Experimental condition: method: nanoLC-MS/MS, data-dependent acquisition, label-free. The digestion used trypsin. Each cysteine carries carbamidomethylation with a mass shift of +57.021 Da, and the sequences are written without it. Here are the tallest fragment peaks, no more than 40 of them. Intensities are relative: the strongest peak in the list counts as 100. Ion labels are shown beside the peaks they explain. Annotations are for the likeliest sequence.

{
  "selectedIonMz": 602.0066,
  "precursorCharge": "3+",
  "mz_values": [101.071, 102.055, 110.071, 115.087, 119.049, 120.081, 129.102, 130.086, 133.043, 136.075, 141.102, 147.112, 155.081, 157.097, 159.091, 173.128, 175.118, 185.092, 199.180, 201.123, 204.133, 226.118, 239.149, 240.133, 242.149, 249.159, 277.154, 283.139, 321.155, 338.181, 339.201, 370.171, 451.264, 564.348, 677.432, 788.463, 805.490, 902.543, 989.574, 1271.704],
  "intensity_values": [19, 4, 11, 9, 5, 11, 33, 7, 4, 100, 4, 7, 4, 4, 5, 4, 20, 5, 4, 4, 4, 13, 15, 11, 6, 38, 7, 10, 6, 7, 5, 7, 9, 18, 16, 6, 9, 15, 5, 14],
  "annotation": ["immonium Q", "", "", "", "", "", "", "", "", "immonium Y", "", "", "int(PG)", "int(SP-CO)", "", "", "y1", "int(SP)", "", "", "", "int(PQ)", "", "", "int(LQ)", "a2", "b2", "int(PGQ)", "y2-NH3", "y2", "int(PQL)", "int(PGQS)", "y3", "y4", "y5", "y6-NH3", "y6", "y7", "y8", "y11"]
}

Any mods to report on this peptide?
No, there is none to report.

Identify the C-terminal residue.
The residue is arginine (R).

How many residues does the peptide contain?
Number of residues: 15.

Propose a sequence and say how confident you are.
YLQKPGQSPQLLIYR
Reliability: 0.99
Other candidates: none found

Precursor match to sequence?
Against the calculated m/z of 602.0087, the error is -3.5 ppm.

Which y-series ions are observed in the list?
y1, y2, y3, y4, y5, y6, y7, y8 and y11.